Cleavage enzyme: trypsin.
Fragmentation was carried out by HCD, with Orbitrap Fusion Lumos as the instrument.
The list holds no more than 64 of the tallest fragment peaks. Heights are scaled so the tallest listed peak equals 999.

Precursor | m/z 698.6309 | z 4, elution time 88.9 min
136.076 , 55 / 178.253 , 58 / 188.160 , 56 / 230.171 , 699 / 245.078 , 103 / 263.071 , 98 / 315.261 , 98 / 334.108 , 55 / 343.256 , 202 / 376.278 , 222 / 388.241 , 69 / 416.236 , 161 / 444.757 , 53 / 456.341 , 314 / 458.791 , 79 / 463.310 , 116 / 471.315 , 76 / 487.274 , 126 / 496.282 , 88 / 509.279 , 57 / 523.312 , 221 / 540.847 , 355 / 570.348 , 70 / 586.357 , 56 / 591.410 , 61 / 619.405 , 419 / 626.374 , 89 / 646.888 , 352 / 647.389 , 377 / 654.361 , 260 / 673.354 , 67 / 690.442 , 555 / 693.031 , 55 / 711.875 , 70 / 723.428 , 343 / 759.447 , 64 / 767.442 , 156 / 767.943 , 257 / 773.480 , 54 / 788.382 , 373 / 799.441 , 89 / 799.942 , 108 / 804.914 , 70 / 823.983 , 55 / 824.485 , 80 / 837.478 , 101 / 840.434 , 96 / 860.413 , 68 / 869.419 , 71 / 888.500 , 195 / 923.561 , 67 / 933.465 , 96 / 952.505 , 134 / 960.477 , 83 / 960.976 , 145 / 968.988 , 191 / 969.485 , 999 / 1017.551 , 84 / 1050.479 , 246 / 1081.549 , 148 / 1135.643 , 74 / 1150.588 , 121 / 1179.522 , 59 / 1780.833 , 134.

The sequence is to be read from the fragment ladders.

The precursor, m/z 698.6309 with charge state 4+, has neutral mass 2790.494 Da.

y series, read from the C-terminus, starting from water plus a proton (19.018):
y1 376.278: +357.260 = K(+229.16)
y2 463.310: +87.032 = S
y3 626.374: +163.064 = Y
y4 723.428: +97.054 = P
From the last y ion to the intact peptide (MH+): 2068.07 = a gap, left open

b series, read from the N-terminus, starting from a proton (1.007):
b1 343.256: +342.249 = L/I with the terminal +229.16
b2 456.341: +113.085 = L/I
b3 619.405: +163.064 = Y
b4 690.442: +71.037 = A
b5 837.478: +147.036 = M(+15.99)
b6 952.505: +115.027 = D
b7 1081.549: +129.044 = E

Across the two ladders, b 1081.549 to the complement of y 723.428: 987.53 = a gap, left open

These steps get as far as (tmt)-LLYAM(ox)DE[gap 987.53]PYSK(tmt), leaving the gaps open. I and L are not distinguished.

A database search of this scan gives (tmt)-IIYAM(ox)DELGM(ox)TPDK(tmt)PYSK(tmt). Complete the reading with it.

- LGM(ox)TPDK(tmt): calculated 987.526, observed 987.53
Its calculated mass is 2790.479 Da, and the precursor gives 2790.494.

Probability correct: 0.99
Fragment matches: 376.278: y1; 463.310: y2; 626.374: y3; 723.428: y4; 540.847: y5^2+; 646.888: y7^2+; 799.441: y10^2+; 343.256: b1; 456.341: b2; 619.405: b3; 690.442: b4; 837.478: b5; 952.505: b6; 1081.549: b7; 767.442: y10-CH4SO^2+; 773.480: b5-CH4SO; 1017.551: b7-CH4SO; 315.261: a1; 591.410: a3; 245.078: int. DE; 263.071: int. M(ox)D; 334.108: int. AM(ox)D; 570.348: int. PDK(tmt); 136.076: imm. Y; 230.171: tag ion; 647.389: y7^2+ M+1; 767.943: y10-CH4SO^2+ M+1; 799.942: y10^2+ M+1